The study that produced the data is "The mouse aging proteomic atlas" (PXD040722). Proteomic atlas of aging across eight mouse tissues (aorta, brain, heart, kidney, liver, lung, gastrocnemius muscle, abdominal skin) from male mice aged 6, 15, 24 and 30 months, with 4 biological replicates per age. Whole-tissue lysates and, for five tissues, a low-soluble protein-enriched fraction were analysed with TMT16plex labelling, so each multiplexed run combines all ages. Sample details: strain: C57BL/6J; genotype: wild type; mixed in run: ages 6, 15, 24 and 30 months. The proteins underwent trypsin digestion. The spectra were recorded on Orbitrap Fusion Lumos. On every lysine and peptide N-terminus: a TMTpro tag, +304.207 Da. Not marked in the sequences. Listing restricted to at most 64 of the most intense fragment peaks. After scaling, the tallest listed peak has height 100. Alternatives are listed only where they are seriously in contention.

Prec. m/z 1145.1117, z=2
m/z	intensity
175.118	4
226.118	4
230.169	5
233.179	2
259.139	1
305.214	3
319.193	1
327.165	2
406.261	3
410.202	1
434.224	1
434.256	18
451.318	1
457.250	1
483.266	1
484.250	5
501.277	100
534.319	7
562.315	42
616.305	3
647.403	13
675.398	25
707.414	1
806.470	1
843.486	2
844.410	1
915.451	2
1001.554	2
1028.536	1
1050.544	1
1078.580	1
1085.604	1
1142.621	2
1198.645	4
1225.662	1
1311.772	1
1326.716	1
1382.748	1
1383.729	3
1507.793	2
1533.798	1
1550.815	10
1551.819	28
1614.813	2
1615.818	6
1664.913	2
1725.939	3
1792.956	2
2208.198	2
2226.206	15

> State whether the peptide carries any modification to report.
Yes, it is modified: oxidation on M8.

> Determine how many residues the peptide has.
The peptide is 18 residues long.

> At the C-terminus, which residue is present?
Arginine, R.

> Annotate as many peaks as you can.
175.118 [y1 +R], 501.277 [y4 +PQT], 616.305 [y5 +D], 844.410 [y7 +VE], 915.451 [y8 +A], 1028.536 [y9 +L], 1614.813 [y15], 434.256 [b1 +E], 562.315 [b2 +Q], 675.398 [b3 +I], 843.486 [b5 +PA], 1001.554 [b7 +GT], 259.139 [y2-NH3], 483.266 [y4-H2O], 484.250 [y4-NH3], 1550.815 [y15-CH4SO], 406.261 [a1], 534.319 [a2], 647.403 [a3], 226.118 [internal PQ], 327.165 [internal PQT], 305.214 [intact tag]

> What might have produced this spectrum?
EQIPAGTM(+15.99)LLAVEDPQTR - 99%

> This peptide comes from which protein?
L-fucose kinase (Fcsk, Q7TMC8), residues 36 to 53.

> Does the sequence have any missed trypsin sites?
There are none.